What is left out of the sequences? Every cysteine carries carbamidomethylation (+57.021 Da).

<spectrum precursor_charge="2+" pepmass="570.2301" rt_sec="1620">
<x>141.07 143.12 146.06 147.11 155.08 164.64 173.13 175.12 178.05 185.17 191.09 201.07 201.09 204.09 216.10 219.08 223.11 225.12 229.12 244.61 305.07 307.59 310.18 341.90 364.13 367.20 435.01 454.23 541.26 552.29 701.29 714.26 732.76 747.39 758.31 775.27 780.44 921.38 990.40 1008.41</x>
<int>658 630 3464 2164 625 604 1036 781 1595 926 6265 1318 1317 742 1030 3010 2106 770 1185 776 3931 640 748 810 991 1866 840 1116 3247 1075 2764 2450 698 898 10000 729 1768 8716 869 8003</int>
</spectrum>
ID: MSYGCSSGYK
Confidence in the match: near certain, 99%
Mods: only the fixed ones; Matched intensity: 61%; Backbone bonds with an ion: 9 of 9; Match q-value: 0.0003; Precursor neutral mass: 1138.446 Da
Annotated peaks:
- y1, 147.11
- a2, 191.09
- b2-H2O, 201.07
- b2, 219.08
- y2, 310.18
- b3-H2O, 364.13
- y3, 367.20
- y4, 454.23
- y5, 541.26
- y6, 701.29
- y7, 758.31
- y8, 921.38
- y9-H2O, 990.40
- y9, 1008.41

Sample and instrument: Sample: Mus musculus. The sample: material: cerebrospinal fluid. The digest was prepared with trypsin. MS2 spectra: HCD, acquired on Q Exactive HF.